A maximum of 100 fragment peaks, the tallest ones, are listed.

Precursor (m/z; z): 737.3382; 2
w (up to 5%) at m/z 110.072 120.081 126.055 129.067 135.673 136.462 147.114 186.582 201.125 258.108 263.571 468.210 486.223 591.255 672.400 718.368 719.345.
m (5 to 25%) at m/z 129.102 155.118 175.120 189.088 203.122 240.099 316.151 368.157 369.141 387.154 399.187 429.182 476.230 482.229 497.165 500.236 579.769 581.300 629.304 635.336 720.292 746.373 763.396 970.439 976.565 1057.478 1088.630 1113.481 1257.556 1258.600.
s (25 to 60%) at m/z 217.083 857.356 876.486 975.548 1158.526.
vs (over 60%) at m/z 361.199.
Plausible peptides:
* SEVTSLHEDDWR, probability 99%
Modified residues: none; Formula: C62H92N18O24; Precursor mass error: +5.9 ppm; Matched intensity: 56%; Protein: Lipolysis-stimulated lipoprotein receptor (LSR, Q86X29); Taxon: Homo sapiens; Neutral mass: 1472.662 Da; Residues the ladder does not order: S1-E2
Fragment annotation: imm. H = 110.072 | y1 = 175.120 | a2 = 189.088 | int VT = 201.125 | b2 = 217.083 | b3 = 316.151 | y2 = 361.199 | b4-H2O = 399.187 | y6 2+ = 429.182 | y3 = 476.230 | b5-H2O = 486.223 | int HEDD = 497.165 | y9 2+ = 579.769 | y4 = 591.255 | y10 2+ = 629.304 | y5 = 720.292 | y6 = 857.356 | y7 = 970.439 | y8 = 1057.478 | b10 = 1113.481 | y9 = 1158.526

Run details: Taxonomy: Homo sapiens. Fragmentation technique: HCD.